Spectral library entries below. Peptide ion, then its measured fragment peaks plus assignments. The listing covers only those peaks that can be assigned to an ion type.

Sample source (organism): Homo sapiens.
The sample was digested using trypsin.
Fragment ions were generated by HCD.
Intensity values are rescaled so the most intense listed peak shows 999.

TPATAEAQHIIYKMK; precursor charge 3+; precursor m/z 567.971
pic 110.071 / 752 "imm H"
pic 129.102 / 999 "y(1)-H2O"
pic 130.086 / 286 "y(1)-NH3"
pic 136.075 / 217 "imm Y"
pic 141.102 / 267 "int(PA-CO)"
pic 147.113 / 345 "y(1)"
pic 169.097 / 213 "int(PA)"
pic 171.112 / 576 "a(2)"
pic 199.107 / 506 "b(2)"
pic 252.133 / 218 "b(3)-H2O"
pic 270.144 / 309 "b(3)"
pic 278.153 / 266 "y(2)"
pic 292.164 / 196 "int(YK)"
pic 406.247 / 135 "y(3)"
pic 454.216 / 627 "b(9) 2+"
pic 466.771 / 180 "y(7) 2+"
pic 510.761 / 226 "b(10) 2+"
pic 522.283 / 125 "y(8)-NH3 2+"
pic 534.288 / 996 "y(14) 3+"
pic 566.321 / 223 "y(9) 2+"
pic 630.837 / 189 "y(10) 2+"
pic 666.356 / 381 "y(11) 2+"
pic 682.394 / 533 "y(5)"
pic 707.872 / 141 "y(12)-H2O 2+"
pic 716.883 / 905 "y(12) 2+"
pic 743.392 / 230 "y(13)-H2O 2+"
pic 752.401 / 939 "y(13) 2+"
pic 770.363 / 276 "b(8)"
pic 795.483 / 311 "y(6)"
pic 800.927 / 175 "y(14) 2+"
pic 932.534 / 300 "y(7)"
pic 1131.633 / 145 "y(9)"
Confidence in the match: 0.99